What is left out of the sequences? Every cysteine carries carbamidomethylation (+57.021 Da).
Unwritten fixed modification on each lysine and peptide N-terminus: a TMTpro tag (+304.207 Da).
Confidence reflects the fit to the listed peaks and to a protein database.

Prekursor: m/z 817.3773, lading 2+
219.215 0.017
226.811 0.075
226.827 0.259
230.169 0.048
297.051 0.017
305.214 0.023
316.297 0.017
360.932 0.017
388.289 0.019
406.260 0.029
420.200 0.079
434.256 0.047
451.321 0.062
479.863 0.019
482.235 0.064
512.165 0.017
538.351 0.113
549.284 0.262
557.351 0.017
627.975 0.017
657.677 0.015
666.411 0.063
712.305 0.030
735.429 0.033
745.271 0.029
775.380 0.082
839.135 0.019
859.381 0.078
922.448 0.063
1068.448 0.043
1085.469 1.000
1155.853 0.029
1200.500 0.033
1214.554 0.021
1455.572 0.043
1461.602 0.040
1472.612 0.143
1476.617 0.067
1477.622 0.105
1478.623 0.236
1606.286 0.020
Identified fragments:
305.214	whole tag
406.260	a1
420.200	y3
434.256	b1
549.284	b2
712.305	y5
775.380	b4
859.381	y6
922.448	b5
1068.448	y8-NH3
1085.469	y8
1200.500	y9
1214.554	b7
First choice: EDPEFYENMR (0.99)
Modifications: only the fixed ones; Elemental formula: C65[13C]7H105N15[15N]2O24S; Calculated monoisotopic mass: 1632.7415 Da; Cleavages seen: 5 of 9; Precursor neutral mass: 1632.740 Da

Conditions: Peptides were produced with trypsin as the protease. Mass spectrometer: Orbitrap Fusion Lumos.